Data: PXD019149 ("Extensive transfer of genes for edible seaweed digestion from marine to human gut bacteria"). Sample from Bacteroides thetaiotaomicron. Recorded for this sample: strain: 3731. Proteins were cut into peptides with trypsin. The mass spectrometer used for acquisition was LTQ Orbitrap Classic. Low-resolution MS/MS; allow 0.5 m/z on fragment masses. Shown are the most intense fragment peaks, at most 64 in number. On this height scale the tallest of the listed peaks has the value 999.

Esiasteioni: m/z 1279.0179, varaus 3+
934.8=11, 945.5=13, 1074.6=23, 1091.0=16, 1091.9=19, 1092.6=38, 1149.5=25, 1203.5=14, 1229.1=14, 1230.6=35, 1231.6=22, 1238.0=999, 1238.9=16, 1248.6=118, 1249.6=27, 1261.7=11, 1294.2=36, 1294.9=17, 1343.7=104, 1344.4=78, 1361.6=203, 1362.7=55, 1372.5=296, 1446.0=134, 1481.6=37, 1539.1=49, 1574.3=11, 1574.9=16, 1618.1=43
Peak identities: 1238.0 y22²⁺ | 1294.2 y23²⁺ | 1372.5 y25²⁺ | 1446.0 y26²⁺ | 1481.6 y27²⁺ | 1539.1 y28²⁺ | 1618.1 y30²⁺ | 1092.6 b10 | 1149.5 b11 | 1248.6 b12 | 1361.6 b13 | 1074.6 b10-H2O | 1343.7 y24²⁺ or b13-H2O | 1249.6 b12 iso1 | 1362.7 b13 iso1
Rank 1: QVIFLSADAFGVLPPVSILNAEQTKYYFLSGFTAK
Match probability: 90%
Mods: none; Formula: C183H276N40O50; Mass error: +0.9 ppm; Backbone bonds with an ion: 8 of 34; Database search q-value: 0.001; Species: Bacteroides thetaiotaomicron; Measured neutral mass: 3834.032 Da; Order not fixed by the main ion series: Q1-L5, S6-A7, P14-K35